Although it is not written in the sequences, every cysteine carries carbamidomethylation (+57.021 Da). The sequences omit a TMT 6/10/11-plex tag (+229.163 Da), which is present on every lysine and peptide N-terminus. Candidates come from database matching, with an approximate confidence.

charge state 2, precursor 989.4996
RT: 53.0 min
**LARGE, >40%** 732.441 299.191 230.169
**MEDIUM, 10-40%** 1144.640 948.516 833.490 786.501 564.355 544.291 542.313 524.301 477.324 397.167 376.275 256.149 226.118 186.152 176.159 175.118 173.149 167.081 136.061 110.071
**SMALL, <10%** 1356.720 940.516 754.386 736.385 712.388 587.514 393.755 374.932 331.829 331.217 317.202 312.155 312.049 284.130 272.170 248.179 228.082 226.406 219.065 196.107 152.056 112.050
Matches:
  S[Phospho]PQPDPVDTPASTK - near certain
Explained intensity: 48%
Protein match: Proliferation marker protein Ki-67 (MKI67, P46013)
Measured neutral mass: 1976.985 Da
Residues whose order the peaks leave open: P2-Q3, P4-D5, P10-A11
Peak assignments: 230.169 whole tag, 732.441 y5, 1144.640 y9, 397.167 b1, 833.490 y6, 376.275 y1, 524.301 y8^2+, 564.355 y3, 948.516 y7, 477.324 y2, 736.385 b5-98, 940.516 precursor-98^2+, 1356.720 y11, 312.155 internal-DPV

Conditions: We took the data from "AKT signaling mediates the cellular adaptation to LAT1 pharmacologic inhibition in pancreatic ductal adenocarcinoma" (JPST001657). The sample material stems from Homo sapiens. Cell lysates digested, labelled with tandem mass tags, phosphopeptides enriched by immobilized metal affinity chromatography (stepwise elution fractions); LC-MS/MS on a Q Exactive with MS2-based TMT quantitation. Enzymatic digestion was performed using trypsin. Acquired on Q Exactive.